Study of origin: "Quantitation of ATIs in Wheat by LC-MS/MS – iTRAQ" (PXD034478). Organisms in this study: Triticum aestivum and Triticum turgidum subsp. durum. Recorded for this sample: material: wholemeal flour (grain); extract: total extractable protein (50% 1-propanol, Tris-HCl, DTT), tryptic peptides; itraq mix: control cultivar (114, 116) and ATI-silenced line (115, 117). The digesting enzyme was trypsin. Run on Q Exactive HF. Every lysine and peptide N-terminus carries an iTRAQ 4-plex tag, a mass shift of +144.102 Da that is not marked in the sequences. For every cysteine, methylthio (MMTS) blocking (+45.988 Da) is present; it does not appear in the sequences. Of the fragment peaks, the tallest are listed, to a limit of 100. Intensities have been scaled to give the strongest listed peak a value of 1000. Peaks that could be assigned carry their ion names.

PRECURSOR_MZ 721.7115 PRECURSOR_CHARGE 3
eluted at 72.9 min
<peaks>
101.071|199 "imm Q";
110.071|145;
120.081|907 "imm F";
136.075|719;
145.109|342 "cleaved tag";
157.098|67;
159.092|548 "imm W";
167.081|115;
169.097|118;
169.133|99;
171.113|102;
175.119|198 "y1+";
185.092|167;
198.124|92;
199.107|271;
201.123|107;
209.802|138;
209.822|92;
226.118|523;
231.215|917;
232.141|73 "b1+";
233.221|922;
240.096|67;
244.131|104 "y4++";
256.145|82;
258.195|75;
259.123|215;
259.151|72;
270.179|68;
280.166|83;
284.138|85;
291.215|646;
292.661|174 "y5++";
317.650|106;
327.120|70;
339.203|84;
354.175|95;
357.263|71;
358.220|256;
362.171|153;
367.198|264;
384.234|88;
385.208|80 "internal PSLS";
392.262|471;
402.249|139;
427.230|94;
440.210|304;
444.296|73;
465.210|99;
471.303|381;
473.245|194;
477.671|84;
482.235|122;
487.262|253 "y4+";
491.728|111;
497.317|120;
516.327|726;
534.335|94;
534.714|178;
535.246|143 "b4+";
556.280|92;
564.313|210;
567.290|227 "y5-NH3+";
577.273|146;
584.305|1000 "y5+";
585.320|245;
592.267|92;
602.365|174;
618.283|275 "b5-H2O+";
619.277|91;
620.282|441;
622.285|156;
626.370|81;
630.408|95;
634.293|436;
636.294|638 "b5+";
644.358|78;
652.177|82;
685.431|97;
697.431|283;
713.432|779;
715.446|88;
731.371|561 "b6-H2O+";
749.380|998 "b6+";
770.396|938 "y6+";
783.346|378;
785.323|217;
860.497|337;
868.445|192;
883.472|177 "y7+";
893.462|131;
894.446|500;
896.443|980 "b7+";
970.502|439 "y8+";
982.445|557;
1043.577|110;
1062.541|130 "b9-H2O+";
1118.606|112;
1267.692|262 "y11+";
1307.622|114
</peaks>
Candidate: SSSETLFPSLSIWPPSQR
Confidence: 0.99
Modified residues: only the fixed ones; Chemical formula: C95[13C]3H151N24[15N]O30; Explained intensity: 37%; Bonds covered: 11 of 17; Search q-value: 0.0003; Source protein: WPP domain-containing protein (CFC21_022649, A0A9R1ECV5); Position in protein: 34-51; Neutral mass: 2162.113 Da